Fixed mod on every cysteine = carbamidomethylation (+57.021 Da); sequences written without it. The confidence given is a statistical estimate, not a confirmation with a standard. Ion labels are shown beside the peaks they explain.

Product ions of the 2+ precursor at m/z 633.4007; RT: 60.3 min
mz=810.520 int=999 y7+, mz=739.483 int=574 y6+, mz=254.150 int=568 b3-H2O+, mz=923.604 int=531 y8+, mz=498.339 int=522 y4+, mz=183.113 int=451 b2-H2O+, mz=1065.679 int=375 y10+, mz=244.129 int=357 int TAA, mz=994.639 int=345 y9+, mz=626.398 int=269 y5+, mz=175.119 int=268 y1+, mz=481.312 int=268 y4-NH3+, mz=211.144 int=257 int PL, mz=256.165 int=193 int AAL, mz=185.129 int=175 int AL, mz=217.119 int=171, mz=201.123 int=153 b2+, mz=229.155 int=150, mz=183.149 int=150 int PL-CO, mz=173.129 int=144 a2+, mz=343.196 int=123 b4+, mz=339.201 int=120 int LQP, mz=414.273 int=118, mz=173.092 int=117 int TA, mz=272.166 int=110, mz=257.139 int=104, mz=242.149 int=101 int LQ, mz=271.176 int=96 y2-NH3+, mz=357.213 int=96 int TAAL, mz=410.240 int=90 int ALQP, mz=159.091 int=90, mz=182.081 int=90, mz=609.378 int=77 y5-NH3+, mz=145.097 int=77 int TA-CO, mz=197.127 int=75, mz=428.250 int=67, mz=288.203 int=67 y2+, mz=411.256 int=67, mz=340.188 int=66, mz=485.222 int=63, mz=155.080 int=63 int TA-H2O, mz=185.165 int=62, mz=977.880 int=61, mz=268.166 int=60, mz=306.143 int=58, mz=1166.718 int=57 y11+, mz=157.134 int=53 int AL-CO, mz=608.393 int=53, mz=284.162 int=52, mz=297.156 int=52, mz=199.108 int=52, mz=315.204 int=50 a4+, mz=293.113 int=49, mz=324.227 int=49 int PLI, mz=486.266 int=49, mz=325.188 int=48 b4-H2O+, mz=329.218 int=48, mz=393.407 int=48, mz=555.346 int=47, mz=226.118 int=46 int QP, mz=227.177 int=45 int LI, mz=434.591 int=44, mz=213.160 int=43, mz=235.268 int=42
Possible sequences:
  VTAALALQPLIR (secure, 99%)
PTMs: none
Chemical formula: C58H104N16O15
Precursor error: +0.1 ppm
Share of listed intensity explained: 80%
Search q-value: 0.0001
Taxon: Madurella mycetomatis
Neutral mass: 1264.787 Da
Order not shown by the fragments: P9-L10

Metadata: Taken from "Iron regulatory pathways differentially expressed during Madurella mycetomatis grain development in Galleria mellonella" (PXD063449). The analysed material came from Madurella mycetomatis. Recorded for this sample: strain: MM55; material: mycelia; treatment: iron limitation; time: 7 days; medium: iron-deplete yeast nitrogen base with glucose and glutamine, pH 6.5; extract: SDS lysate, FASP tryptic digest. Cleavage enzyme: trypsin. Instrument = Q Exactive; fragmentation = HCD.